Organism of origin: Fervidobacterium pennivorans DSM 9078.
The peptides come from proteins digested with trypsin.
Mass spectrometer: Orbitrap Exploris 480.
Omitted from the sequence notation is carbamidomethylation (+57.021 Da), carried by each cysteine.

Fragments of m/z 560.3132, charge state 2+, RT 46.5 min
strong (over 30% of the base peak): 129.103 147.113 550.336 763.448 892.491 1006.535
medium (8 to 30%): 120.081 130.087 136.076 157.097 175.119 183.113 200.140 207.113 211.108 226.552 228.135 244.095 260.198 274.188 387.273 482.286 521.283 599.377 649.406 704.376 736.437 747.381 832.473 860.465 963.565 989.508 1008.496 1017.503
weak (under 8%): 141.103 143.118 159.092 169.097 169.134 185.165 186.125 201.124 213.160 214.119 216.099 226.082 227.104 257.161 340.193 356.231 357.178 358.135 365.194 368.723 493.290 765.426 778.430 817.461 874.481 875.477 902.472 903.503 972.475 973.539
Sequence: INENVYIVR
Confidence: 99%
Elemental formula: C50H82N14O15 | Calculated monoisotopic mass: 1118.6084 Da | Error: +3.1 ppm | Share of listed intensity explained: 38% | Bonds covered: 8 of 8 | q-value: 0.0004 | Species: Fervidobacterium pennivorans | Measured neutral mass: 1118.612 Da | Residues the ladder does not order: none
Interpreted peaks: 136.08 is immonium Y | 175.12 is y1 | 200.14 is a2 | 211.11 is b2-NH3 | 228.14 is b2 | 257.16 is y2-NH3 | 274.19 is y2 | 357.18 is b3 | 358.14 is int NEN | 387.27 is y3 | 550.34 is y4 | 649.41 is y5 | 763.45 is y6 | 874.48 is y7-H2O | 892.49 is y7 | 989.51 is y8-NH3 | 1006.54 is y8